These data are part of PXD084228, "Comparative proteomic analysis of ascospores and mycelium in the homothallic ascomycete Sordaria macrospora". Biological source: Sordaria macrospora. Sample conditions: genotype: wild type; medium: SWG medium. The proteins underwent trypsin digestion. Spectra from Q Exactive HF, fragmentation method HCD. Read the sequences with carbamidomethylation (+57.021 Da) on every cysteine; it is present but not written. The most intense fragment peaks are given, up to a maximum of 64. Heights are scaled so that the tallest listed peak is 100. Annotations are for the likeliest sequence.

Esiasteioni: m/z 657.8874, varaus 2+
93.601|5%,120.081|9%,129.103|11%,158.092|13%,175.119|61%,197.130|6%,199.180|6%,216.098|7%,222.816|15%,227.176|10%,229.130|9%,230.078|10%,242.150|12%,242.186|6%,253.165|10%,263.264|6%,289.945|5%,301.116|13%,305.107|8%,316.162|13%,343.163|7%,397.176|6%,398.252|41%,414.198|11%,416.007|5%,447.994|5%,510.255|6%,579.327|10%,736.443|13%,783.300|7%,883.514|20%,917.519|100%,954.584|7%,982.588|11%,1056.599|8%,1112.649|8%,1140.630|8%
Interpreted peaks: 917.52 -> y8; 175.12 -> y1; 398.25 -> b4; 883.51 -> b8; 158.09 -> y1-NH3; 316.16 -> y3-NH3; 736.44 -> b7; 242.15 -> b3; 982.59 -> b9; 579.33 -> y5; 229.13 -> y2-NH3; 120.08 -> imm(F); 1140.63 -> b11; 1056.60 -> y9-NH3; 1112.65 -> a11; 954.58 -> a9
Leading candidate: GALRPLQFVSAR
Probability correct: 99%
Calculated mass: 1313.7568 Da; Precursor mass error: +2.6 ppm; Backbone bonds with an ion: 6 of 11; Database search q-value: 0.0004; Protein: 40S ribosomal protein S7 (SMACR_06672, A0A8S8ZP33); Protein's organism: Sordaria macrospora; Measured neutral mass: 1313.760 Da